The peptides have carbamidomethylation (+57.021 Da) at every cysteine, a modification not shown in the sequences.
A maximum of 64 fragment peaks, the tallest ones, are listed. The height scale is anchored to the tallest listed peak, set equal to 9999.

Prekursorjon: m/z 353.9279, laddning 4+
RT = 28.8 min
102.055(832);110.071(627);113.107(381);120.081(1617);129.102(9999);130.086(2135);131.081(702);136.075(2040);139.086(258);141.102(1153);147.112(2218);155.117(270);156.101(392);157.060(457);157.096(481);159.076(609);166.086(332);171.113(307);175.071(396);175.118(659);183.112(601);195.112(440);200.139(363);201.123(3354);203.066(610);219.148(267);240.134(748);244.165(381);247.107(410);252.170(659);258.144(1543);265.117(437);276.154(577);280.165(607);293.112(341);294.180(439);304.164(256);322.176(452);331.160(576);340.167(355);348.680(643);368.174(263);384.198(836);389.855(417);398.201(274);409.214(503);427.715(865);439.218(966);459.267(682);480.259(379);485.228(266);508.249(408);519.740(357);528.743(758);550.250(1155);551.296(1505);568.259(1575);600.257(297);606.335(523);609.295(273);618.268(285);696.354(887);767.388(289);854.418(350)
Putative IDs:
1) DLKSDSAKEYEK [0.99]
Formula: C60H97N15O24
Monoisotopic mass: 1411.6831 Da
Precursor error: -0.4 ppm
Protein: Protein disulfide-isomerase (MEDL_49254, A0A8S3TYR7)
Position in protein: 159-170
Precursor neutral mass: 1411.682 Da
Order not shown by the fragments: D1-K3
Assignments:
129.102	y1-H2O
201.123	a2
147.112	y1
130.086	y1-NH3
136.075	imm Y
568.259	y4
258.144	y2-H2O
550.250	y4-H2O
439.218	y3
696.354	y5
427.715	y7(2+)
384.198	y6(2+)
102.055	imm E
528.743	y9(2+)
348.680	y5(2+)
276.154	y2
331.160	int(KSD)
519.740	y9-H2O(2+)
340.167	y5-NH3(2+)
854.418	y7
767.388	y6
485.228	y8(2+)

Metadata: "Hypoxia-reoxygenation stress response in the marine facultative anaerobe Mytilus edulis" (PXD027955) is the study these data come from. The sample derives from Mytilus edulis. Peptides were generated by digestion with trypsin. The mass spectrometer used for acquisition was Q Exactive.